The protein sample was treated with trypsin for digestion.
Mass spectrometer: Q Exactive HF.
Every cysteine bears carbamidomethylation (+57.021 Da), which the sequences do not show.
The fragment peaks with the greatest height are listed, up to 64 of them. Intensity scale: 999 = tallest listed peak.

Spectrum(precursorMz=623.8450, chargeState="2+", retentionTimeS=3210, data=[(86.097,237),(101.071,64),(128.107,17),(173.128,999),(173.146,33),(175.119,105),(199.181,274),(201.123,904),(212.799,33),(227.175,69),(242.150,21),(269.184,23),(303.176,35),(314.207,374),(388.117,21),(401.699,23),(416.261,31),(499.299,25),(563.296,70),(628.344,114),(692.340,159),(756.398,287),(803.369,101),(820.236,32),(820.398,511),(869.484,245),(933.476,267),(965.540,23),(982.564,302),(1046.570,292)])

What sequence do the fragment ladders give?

For precursor m/z 623.8450 and charge 2+: neutral mass 1245.675 Da.

y series, read from the C-terminus, starting from water plus a proton (19.018):
y1 175.119: +156.101 = R
y2 303.176: +128.057 = Q
y3 416.261: +113.085 = L/I
y4 563.296: +147.035 = M(+15.99)
y5 692.340: +129.044 = E
y6 820.398: +128.058 = Q
y7 933.476: +113.078 = L/I
y8 1046.570: +113.094 = L/I
Going from the last y ion to the whole peptide (MH+): 200.11 = perhaps L/I + S, or T + V (order unknown)

Starting from a proton (1.007), the b series reads from the N-terminus:
b2 201.123: +200.116 = perhaps L/I + S, or T + V (order unknown)
b3 314.207: +113.084 = L/I

That gives <gap 200.116>LLQEM(ox)LQR; these steps do not settle the rest. Read L as L or I.

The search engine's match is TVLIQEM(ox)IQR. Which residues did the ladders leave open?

- TV: calculated 200.116, observed 200.116
Whole peptide: calculated 1245.675 Da, measured 1245.675.

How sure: high
Fragment matches: y1 at 175.12 | y2 at 303.18 | y3 at 416.26 | y4 at 563.30 | y5 at 692.34 | y6 at 820.40 | y7 at 933.48 | y8 at 1046.57 | b2 at 201.12 | b3 at 314.21 | y4-CH4SO at 499.30 | y5-CH4SO at 628.34 | y6-CH4SO at 756.40 | y6-NH3 at 803.37 | y6-H2O++ at 401.70 | y7-CH4SO at 869.48 | y8-CH4SO at 982.56 | a2 at 173.13 | LI-CO internal at 199.18 | LI internal at 227.18 | IQ internal at 242.15 | L/I immonium at 86.10 | Q immonium at 101.07